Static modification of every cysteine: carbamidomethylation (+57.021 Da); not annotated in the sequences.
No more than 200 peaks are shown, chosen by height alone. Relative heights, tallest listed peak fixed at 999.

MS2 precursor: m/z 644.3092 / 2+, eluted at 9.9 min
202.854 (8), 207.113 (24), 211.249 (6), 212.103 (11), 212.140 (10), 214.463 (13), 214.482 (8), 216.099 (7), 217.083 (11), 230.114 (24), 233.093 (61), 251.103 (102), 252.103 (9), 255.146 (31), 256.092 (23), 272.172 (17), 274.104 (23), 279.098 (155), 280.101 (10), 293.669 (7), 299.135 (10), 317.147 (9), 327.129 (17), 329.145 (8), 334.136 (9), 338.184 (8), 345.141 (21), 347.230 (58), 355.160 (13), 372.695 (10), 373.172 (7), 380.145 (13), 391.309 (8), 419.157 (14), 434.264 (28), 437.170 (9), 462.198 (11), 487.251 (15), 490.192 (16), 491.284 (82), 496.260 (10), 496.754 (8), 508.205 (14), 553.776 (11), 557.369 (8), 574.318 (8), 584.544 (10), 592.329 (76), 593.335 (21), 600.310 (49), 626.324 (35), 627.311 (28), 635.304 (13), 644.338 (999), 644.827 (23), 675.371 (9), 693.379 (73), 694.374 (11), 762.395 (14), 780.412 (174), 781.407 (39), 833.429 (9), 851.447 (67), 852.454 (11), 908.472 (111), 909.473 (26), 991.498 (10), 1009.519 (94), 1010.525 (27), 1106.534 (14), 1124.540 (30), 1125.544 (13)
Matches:
  YDTGASTTGSK(+72.02)K (75%)
  none of these (25%)
Precursor neutral mass: 1286.604 Da
Assignments: y2 at 347.230 | y3 at 434.264 | y4 at 491.284 | y5 at 592.329 | y6 at 693.379 | y7 at 780.412 | y8 at 851.447 | y9 at 908.472 | y10 at 1009.519 | y11 at 1124.540 | b2 at 279.098 | b3 at 380.145 | b4 at 437.170 | b5 at 508.205 | y5-18 at 574.318 | y6-18 at 675.371 | y6-18^2 at 338.184 | y7-18 at 762.395 | y10-18^2 at 496.260 | y10-17^2 at 496.754 | y11-18 at 1106.534 | y11-18^2 at 553.776 | b4-18 at 419.157 | b5-18 at 490.192 | a2 at 251.103 | p-18^2 at 635.304 | int. TGA-18 at 212.103 | int. GAS at 216.099 | int. DT at 217.083 | int. TGA at 230.114 | int. DTG-18 at 256.092 | int. DTG at 274.104 | int. TGAS at 317.147 | int. DTGA at 345.141 | b2 iso1 at 280.101 | y5 iso1 at 593.335 | y8 iso1 at 852.454 | y9 iso1 at 909.473 | y10 iso1 at 1010.525 | y11 iso1 at 1125.544

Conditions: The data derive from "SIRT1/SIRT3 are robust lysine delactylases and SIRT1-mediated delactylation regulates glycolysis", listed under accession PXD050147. The biological material was derived from Homo sapiens. Experimental condition: strain: HepG2; material: cells; health: hepatoblastoma; genotype: SIRT1 knockout; extract: lysine lactylation peptide enrichment (pan anti-Kla). Enzymatic digestion was performed using trypsin. Run on Q Exactive HF, fragmented with HCD.